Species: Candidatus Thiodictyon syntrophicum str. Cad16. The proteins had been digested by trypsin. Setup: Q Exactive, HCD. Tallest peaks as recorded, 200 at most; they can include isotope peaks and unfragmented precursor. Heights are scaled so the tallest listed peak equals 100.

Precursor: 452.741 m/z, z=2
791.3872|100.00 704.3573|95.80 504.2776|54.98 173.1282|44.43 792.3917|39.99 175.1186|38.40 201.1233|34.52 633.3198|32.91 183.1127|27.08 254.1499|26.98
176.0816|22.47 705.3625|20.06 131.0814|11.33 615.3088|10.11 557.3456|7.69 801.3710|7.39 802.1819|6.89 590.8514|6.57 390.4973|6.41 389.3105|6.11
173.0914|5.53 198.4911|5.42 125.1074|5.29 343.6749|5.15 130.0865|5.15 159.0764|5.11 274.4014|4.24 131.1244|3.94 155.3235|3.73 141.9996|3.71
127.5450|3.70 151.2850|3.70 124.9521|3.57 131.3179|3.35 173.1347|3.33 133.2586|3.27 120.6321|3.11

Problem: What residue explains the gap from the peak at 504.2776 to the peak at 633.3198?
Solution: Subtraction gives 129.0422, which matches the residue mass of glutamate (E) (129.0426).

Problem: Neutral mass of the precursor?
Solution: Multiplying (m/z − 1.00728) by 2 gives a neutral mass of 903.467 Da.

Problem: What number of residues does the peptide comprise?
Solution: Residues: 8.

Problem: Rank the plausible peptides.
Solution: LSAETLDR - 99%

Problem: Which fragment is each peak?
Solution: int SA-CO at 131.0814; int SA at 159.0764; a_2 at 173.1282; y_1 at 175.1186; b_2-H2O at 183.1127; b_2 at 201.1233; b_3-H2O at 254.1499; y_6-H2O²⁺ at 343.6749; y_4 at 504.2776; y_5-H2O at 615.3088; y_5 at 633.3198; y_6 at 704.3573; y_6 isotope at 705.3625; y_7 at 791.3872; y_7 isotope at 792.3917